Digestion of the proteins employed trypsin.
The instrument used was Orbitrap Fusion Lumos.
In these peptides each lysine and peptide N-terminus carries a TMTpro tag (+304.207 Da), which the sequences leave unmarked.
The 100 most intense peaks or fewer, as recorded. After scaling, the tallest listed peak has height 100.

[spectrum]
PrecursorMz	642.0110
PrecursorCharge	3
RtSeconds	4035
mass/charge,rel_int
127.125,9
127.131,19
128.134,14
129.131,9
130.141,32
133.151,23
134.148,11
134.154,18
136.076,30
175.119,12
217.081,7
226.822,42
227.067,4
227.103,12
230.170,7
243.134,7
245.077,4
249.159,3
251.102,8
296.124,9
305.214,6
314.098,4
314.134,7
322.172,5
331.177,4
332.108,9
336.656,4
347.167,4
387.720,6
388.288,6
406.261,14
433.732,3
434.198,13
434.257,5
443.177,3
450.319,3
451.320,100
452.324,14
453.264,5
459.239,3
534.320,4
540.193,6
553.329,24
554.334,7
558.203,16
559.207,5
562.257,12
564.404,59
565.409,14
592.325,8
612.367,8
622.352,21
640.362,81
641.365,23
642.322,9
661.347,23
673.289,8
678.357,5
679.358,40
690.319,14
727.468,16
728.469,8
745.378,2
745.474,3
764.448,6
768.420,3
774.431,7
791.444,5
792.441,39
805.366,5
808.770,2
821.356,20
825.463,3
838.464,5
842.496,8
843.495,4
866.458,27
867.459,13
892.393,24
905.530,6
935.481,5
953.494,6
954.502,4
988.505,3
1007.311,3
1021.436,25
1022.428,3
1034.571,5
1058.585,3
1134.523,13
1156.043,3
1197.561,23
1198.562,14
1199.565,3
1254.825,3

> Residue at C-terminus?
That is lysine (K).

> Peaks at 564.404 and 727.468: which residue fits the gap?
Spacing 163.064 -> tyrosine (Y), residue mass 163.063.

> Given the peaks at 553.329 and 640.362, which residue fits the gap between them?
Subtraction gives 87.033, which matches the residue mass of serine (S) (87.032).

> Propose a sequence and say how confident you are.
  TFSPESEDYLK: very strong, 99%

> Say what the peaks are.
127.13 (reporter) | 127.13 (reporter) | 128.13 (reporter) | 129.13 (reporter) | 130.14 (reporter) | 133.15 (reporter) | 134.15 (reporter) | 134.15 (reporter) | 136.08 (immonium Y) | 217.08 (internal ES) | 227.07 (internal ED-H2O) | 227.10 (internal PE) | 245.08 (internal ED) | 296.12 (internal SPE-H2O) | 305.21 (tag ion) | 314.10 (internal SED-H2O) | 314.13 (internal SPE) | 332.11 (internal SED) | 406.26 (b1) | 443.18 (internal PESE) | 451.32 (y1) | 452.32 (y1 13C) | 553.33 (b2) | 554.33 (b2 13C) | 558.20 (internal PESED) | 559.21 (internal PESED 13C) | 564.40 (y2) | 565.41 (y2 13C) | 612.37 (a3) | 622.35 (b3-H2O) | 640.36 (b3) | 641.37 (b3 13C) | 727.47 (y3) | 728.47 (y3 13C) | 825.46 (y4-NH3) | 838.46 (a5) | 842.50 (y4) | 843.50 (y4 13C) | 866.46 (b5) | 867.46 (b5 13C) | 935.48 (b6-H2O) | 953.49 (b6) | 954.50 (b6 13C) | 1197.56 (b8) | 1198.56 (b8 13C) | 1199.57 (b8 13C2)
Probable second peptide in the scan: EGTSIIEAMQQSGDR/3 at m/z 642.66, with 175.12 (y1) | 347.17 (y3) | 434.20 (y4) | 562.26 (y5) | 592.33 (b3) | 679.36 (b4) | 690.32 (y6) | 792.44 (b5) | 821.36 (y7) | 892.39 (y8) | 905.53 (b6) | 1021.44 (y9) | 1034.57 (b7) | 1134.52 (y10)